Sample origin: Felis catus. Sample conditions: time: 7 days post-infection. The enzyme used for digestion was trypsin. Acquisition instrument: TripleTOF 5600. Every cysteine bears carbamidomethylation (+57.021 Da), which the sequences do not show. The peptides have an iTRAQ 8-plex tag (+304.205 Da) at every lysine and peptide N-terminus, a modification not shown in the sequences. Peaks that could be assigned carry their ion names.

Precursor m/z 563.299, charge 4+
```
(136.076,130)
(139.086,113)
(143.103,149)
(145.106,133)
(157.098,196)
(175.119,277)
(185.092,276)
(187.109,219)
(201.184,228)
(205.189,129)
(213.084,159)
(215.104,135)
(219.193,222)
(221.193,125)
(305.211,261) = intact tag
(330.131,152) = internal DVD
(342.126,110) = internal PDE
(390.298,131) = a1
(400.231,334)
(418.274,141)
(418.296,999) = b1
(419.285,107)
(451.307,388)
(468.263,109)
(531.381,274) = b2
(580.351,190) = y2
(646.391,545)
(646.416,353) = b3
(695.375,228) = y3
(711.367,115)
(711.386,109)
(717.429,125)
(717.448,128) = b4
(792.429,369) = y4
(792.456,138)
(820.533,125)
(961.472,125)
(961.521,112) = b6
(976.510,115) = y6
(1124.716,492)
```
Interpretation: LLDAEDVDVPSPDEK, probability 99%
Elemental formula: C84[13C]14H160N22[15N]2O35
Calculated monoisotopic mass: 2249.1888 Da
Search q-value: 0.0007
Protein: Microtubule actin crosslinking factor 1 (MACF1, A0ABI8AGN4)
Residues: 302-316
Organism: Felis catus
Measured neutral mass: 2249.167 Da
Order taken from the database: E5-D6, V7-V9, P10-S11, E14-K15